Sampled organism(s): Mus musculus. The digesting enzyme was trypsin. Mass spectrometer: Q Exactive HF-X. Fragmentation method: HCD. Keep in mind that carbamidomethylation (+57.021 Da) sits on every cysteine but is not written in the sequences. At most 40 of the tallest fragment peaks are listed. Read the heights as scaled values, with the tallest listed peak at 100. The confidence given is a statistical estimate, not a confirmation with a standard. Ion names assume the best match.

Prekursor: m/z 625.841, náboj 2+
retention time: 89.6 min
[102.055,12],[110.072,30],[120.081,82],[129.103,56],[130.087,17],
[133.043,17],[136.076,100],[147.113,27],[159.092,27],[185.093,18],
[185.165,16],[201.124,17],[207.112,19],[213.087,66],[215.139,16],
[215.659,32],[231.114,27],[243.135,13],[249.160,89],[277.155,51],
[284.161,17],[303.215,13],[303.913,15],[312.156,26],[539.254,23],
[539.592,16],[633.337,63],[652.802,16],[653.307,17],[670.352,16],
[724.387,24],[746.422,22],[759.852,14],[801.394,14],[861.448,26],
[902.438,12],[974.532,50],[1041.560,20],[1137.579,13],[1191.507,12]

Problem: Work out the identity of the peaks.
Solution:
y1 +K	147.11
y5	633.34
y6 +L	746.42
y7 +D	861.45
y8 +L	974.53
b2 +IY	277.16
y1-H2O	129.10
y1-NH3	130.09
a2	249.16
Imm-F	120.08
Imm-Y	136.08

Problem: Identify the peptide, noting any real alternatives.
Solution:
  IYLDLPQNFK	0.99

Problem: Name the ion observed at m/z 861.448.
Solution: Peak m/z 861.448 -> y7: the last 7 residues (DLPQNFK), charge 1+.